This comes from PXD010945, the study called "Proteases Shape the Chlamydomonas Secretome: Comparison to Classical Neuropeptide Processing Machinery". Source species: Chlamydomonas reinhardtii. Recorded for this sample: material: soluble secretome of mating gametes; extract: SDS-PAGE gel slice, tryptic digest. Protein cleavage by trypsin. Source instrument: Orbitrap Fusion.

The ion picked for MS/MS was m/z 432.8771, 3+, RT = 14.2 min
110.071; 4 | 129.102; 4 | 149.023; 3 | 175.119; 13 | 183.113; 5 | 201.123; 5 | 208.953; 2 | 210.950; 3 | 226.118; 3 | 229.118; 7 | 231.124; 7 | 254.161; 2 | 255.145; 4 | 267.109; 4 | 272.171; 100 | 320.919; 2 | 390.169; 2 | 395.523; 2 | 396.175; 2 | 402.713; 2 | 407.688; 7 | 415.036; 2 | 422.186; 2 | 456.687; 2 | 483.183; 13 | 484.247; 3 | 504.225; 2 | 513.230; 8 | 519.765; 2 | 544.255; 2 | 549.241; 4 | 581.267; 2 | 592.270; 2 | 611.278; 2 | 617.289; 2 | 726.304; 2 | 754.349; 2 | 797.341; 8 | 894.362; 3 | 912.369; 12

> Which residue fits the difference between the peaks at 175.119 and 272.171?
The gap equals 97.052 and corresponds to proline (P), which has a residue mass of 97.053.

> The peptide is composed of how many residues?
Its length is 11 residues.

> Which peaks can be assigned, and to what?
272.171: y2, 175.119: y1, 483.183: internal-HETD, 513.230: b9²⁺, 229.118: b2, 201.123: a2, 255.145: y2-NH3, 110.071: imm(H), 267.109: internal-HE, 504.225: b9-H2O²⁺, 754.349: y6, 592.270: y10²⁺, 254.161: y2-H2O, 617.289: y5

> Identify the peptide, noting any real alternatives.
- LDADKHETDPR [near certain, 99%]